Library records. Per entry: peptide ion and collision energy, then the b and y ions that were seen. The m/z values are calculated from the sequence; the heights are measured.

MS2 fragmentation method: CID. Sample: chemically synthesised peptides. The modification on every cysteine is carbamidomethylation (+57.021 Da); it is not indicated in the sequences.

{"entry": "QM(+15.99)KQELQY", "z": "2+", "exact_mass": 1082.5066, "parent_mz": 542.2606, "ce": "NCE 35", "MZ": [451.724, 182.081, 310.140, 774.381, 387.694, 808.420, 423.224, 276.101, 661.297, 902.440, 680.325, 404.196, 478.231, 552.266, 955.455], "RelativeIntensity": [100, 40, 34, 30, 23, 22, 15, 7, 6, 6, 5, 2, 2, 2, 2], "annotation": ["b7²⁺", "y1", "y2", "b6", "b6²⁺", "y6", "y3", "b2", "b5", "b7", "y5", "b3", "y7²⁺", "y4", "y7"]}

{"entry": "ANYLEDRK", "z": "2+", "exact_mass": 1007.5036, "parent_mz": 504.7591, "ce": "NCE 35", "MZ": [412.219, 303.214, 660.367, 547.283, 349.151, 469.241, 823.431, 418.241, 186.087, 706.304, 431.706, 462.235, 862.405, 591.277, 147.113, 330.687, 937.474], "RelativeIntensity": [100, 89, 88, 85, 56, 50, 46, 41, 31, 27, 17, 16, 16, 9, 3, 2, 1], "annotation": ["y6²⁺", "y2", "y5", "y4", "b3", "y7²⁺", "y6", "y3", "b2", "b6", "b7²⁺", "b4", "b7", "b5", "y1", "y5²⁺", "y7"]}

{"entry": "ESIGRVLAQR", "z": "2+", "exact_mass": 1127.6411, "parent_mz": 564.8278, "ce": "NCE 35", "MZ": [500.307, 586.367, 954.537, 487.299, 374.215, 826.478, 175.119, 543.289, 755.441, 456.791, 303.178, 400.248, 642.357, 217.082, 293.687, 371.738, 799.490], "RelativeIntensity": [100, 25, 25, 19, 13, 11, 9, 9, 9, 6, 4, 3, 3, 2, 2, 2, 1], "annotation": ["y9²⁺", "y5", "b9", "y4", "y3", "b8", "y1", "b5", "b7", "y8²⁺", "y2", "y7²⁺", "b6", "b2", "y5²⁺", "y6²⁺", "y7"]}

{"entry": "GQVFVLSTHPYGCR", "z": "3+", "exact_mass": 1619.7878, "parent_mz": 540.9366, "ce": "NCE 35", "MZ": [668.827, 718.361, 595.293, 489.217, 186.087, 285.156, 652.287, 644.377, 395.177, 445.701, 531.293, 545.759, 326.647, 432.224, 485.261, 731.409], "RelativeIntensity": [100, 94, 21, 17, 10, 8, 6, 5, 4, 4, 4, 4, 3, 3, 1, 1], "annotation": ["y11²⁺", "y12²⁺", "y10²⁺", "y8²⁺", "b2", "b3", "y5", "b6", "y6²⁺", "y7²⁺", "b5", "y9²⁺", "y5²⁺", "b4", "b9²⁺", "b7"]}

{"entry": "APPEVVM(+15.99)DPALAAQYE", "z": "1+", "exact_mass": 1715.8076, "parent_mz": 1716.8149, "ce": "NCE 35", "MZ": [862.430, 1569.762, 1207.603, 855.392, 1406.698, 1136.566, 1278.640, 1548.725, 1023.482, 1645.778, 740.365, 1124.493, 952.444, 977.457, 1223.561, 593.329, 494.261, 694.341, 1322.630, 581.257], "RelativeIntensity": [100, 65, 62, 52, 52, 49, 40, 37, 15, 14, 12, 11, 9, 9, 6, 5, 3, 3, 2, 1], "annotation": ["y8", "b15", "b12", "b8", "b14", "b11", "b13", "y14", "b10", "y15", "b7", "y10", "b9", "y9", "y11", "b6", "b5", "y6", "y12", "y5"]}